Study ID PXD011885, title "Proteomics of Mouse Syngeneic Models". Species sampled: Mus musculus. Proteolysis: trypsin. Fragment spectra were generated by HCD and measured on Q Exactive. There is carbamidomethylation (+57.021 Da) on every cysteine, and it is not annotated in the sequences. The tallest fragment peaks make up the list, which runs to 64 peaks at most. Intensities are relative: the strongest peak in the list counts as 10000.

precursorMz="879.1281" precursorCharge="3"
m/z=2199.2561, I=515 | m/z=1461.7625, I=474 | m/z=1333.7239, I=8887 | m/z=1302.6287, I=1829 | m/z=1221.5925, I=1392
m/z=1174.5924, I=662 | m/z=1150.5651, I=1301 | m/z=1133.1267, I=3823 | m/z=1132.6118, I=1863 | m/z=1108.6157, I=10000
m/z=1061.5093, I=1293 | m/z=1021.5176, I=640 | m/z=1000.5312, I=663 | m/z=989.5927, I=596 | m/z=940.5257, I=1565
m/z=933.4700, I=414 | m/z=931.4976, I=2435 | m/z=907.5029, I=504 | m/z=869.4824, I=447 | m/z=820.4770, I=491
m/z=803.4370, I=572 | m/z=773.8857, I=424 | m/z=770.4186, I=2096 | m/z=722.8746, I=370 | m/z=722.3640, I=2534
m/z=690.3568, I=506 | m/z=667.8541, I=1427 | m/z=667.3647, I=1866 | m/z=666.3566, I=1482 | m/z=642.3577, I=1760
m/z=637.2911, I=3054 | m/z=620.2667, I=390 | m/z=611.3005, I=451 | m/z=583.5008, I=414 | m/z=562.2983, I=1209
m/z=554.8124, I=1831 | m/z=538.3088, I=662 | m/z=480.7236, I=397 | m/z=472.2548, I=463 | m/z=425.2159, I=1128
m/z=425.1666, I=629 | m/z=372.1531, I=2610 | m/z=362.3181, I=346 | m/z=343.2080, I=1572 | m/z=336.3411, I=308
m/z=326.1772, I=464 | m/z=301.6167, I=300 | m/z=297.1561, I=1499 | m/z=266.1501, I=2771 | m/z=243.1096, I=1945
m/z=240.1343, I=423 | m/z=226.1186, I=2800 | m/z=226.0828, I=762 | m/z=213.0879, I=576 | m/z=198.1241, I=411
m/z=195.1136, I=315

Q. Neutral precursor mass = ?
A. Taking the proton mass 1.00728 off the m/z and then multiplying by 3 gives 2634.362 Da.

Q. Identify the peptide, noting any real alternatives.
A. NQEPPAPAQQLQPQPAAVQGLEPAR
Probability: 0.99

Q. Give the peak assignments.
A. y11 at 1108.62, y13 at 1333.72, b6 at 637.29, int(QP) at 226.12, int(PPA) at 266.15, b3 at 372.15, y7 at 770.42, b2 at 243.11, y13 2+ at 667.36, y22 2+ at 1132.61, y11 2+ at 554.81, b12 at 1302.63, y6 at 642.36, y3 at 343.21, y9 at 940.53, int(PAQ) at 297.16, int(PAQQLQ) at 666.36, b10 at 1061.51, int(PPAPAQ) at 562.30, int(PAQQ) at 425.22, b2-NH3 at 226.08, b11 at 1174.59, y14 at 1461.76, y3-NH3 at 326.18, y4 at 472.25, y8 at 869.48, int(APA) at 240.13, int(QP-CO) at 198.12, b6-NH3 at 620.27, y14-NH3 2+ at 722.87, int(PP) at 195.11

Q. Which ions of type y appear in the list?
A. y3, y4, y6, y7, y8, y9, y11, y13, y14 and y22.